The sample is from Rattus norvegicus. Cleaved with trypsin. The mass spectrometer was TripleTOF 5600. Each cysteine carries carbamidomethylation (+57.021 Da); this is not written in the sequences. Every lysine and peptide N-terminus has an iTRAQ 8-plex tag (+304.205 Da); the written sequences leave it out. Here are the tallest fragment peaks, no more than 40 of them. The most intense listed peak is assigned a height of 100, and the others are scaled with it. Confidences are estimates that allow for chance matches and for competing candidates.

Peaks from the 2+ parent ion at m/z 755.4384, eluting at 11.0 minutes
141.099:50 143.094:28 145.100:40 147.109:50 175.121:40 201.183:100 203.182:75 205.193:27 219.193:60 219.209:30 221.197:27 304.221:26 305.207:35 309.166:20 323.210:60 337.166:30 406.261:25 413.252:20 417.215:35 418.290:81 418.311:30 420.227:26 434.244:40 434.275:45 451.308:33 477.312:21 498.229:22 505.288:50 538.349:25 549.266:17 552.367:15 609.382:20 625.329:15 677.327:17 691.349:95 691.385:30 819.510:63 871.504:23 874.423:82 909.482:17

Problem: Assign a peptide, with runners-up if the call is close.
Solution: EAADPLASK, confident

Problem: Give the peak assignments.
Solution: y1 at 451.31; y2 at 538.35; y3 at 609.38; y5 at 819.51; b2 at 505.29; b4 at 691.35; a1 at 406.26; intact tag at 305.21

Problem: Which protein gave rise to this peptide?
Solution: Coatomer subunit beta (Copb1, P23514), residues 704 to 712.

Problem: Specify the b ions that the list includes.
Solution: b2 and b4.

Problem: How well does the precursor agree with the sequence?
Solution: Computed m/z 755.4403, giving -2.5 ppm error.

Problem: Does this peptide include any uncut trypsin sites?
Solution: No missed sites.